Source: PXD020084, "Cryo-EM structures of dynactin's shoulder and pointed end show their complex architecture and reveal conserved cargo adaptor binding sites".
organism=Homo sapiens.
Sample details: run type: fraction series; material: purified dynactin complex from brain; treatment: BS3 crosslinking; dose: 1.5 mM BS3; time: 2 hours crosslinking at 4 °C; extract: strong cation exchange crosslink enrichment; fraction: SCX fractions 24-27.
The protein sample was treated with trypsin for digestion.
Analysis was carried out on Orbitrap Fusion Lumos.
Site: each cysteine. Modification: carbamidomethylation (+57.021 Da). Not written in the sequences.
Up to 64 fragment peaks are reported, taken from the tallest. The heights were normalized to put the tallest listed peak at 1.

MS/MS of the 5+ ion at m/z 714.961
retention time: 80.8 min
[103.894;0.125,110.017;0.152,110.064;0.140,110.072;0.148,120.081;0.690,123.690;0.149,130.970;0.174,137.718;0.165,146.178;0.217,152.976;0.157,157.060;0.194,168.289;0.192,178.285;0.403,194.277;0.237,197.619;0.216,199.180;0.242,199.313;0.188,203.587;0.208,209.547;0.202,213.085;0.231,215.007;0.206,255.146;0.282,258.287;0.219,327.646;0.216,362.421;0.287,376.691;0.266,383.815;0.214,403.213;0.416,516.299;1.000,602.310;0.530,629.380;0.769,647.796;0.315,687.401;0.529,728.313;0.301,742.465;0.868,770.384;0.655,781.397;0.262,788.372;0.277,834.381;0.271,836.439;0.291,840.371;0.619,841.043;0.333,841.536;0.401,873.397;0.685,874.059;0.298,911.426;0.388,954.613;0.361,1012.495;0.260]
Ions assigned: y3 +MPR = 403.213; y4 +L = 516.299; y5 +L = 629.380; y6 +L = 742.465; y7 +V = 841.536; y8 +L = 954.613; y22³⁺ = 836.439; b7 = 770.384; y2-NH3 = 255.146; b7-H2O²⁺ = 376.691; imm(H) = 110.072; imm(F) = 120.081
Proposed sequence: HM[+15.9949]SLLTAFM[+15.9949]PDSFLRPGGDHDCVLVLLLMPR
Match confidence: 90%
Also possible: none
Modifications: oxidation on M2 and oxidation on M9; Monoisotopic mass: 3569.7655 Da; Explained intensity: 39%; Backbone bonds with an ion: 8 of 30; Source protein: Dynactin subunit 1 (DCTN1, Q14203); Location: 584-614; Taxon: Homo sapiens; Stretches of unproven order: H1-A7, F8-M9, P10-V23, M29-R31